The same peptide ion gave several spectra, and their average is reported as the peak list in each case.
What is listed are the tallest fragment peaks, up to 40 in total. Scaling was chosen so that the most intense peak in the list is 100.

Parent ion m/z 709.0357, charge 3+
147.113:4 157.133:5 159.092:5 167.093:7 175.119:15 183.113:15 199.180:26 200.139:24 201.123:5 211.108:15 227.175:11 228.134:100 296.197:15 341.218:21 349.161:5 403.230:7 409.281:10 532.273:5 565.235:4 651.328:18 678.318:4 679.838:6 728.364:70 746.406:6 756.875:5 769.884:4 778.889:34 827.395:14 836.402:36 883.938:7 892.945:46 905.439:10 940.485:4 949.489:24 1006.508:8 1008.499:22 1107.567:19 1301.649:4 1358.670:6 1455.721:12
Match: INIIDTPGH(+57.02)VDFTIEVER
Estimated probability: 99%
Mods: carbamidomethylation on H9; Chemical formula: C94H149N25O31; Calculated mass: 2124.0851 Da; Intensity explained: 86%; Source protein: Elongation factor G (fusA, P0A6M8); Order not shown by the fragments: D11-F12, T13-I14, V16-E17
Annotated peaks: {"175.119": "y1", "199.180": "int(II-CO)", "200.139": "a2", "211.108": "b2-NH3", "227.175": "int(II)", "228.134": "b2", "341.218": "b3", "349.161": "int(PGH(+57.02))", "403.230": "y3", "532.273": "y4", "651.328": "y10++", "679.838": "y11++", "728.364": "y12++", "746.406": "y6", "769.884": "y13-H2O++", "778.889": "y13++", "827.395": "y14-H2O++", "836.402": "y14++", "883.938": "y15-H2O++", "892.945": "y15++", "940.485": "y16-H2O++", "949.489": "y16++", "1006.508": "y17++", "1008.499": "y8", "1107.567": "y9", "1301.649": "y10", "1358.670": "y11", "1455.721": "y12"}

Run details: The sample was prepared from Escherichia coli. Dissociation method: HCD.